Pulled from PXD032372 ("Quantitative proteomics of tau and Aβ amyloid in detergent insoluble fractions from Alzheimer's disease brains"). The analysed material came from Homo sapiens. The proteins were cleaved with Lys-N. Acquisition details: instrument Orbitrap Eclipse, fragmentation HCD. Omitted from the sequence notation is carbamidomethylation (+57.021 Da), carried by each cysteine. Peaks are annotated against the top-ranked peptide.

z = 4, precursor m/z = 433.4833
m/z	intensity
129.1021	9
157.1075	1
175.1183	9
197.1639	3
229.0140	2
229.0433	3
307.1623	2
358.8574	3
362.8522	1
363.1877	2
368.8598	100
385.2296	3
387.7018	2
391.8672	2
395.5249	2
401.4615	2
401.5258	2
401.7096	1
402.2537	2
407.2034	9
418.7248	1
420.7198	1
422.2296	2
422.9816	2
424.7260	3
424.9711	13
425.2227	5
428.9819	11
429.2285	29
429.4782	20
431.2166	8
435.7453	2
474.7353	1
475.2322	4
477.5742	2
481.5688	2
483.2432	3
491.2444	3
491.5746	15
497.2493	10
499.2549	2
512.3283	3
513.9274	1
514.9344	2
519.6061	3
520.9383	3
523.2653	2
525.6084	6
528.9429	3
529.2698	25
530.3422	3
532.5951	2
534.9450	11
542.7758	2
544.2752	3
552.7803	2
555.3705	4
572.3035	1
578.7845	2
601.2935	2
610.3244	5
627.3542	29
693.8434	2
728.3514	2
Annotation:
m/z 175.12: y1 +R
m/z 402.25: y3 +AR
m/z 387.70: y7²⁺
m/z 431.22: y8²⁺ +S
m/z 552.78: y10²⁺ +SR
m/z 368.86: y10³⁺
m/z 407.20: y11³⁺ +D
m/z 497.25: y14³⁺ +GGR
m/z 534.95: y15³⁺ +L
m/z 401.46: y15⁴⁺
m/z 512.33: b5
m/z 627.35: b6 +D
m/z 435.75: b8²⁺ +SR
m/z 519.61: b15³⁺
m/z 157.11: y1-H2O
m/z 385.23: y3-NH3
m/z 307.16: y5-NH3²⁺
m/z 544.28: y10-NH3²⁺
m/z 601.29: y11-H2O²⁺
m/z 610.32: b6-NH3
m/z 499.25: b10-NH3²⁺
m/z 542.78: b11-NH3²⁺
m/z 428.98: precursor-H2O⁴⁺
m/z 429.23: precursor-NH3⁴⁺
m/z 401.71: y15⁴⁺ iso1
m/z 429.48: precursor-NH3⁴⁺ iso1
Leading candidate: KLGGRDSRSGSPMARR, probability 99%
Modified residues: none | Monoisotopic mass: 1729.9118 Da | Precursor error: -4.5 ppm | Explained intensity: 65% | Organism: Homo sapiens | Residues the ladder does not order: G3-R5, S7-R8, G10-M13, A14-R15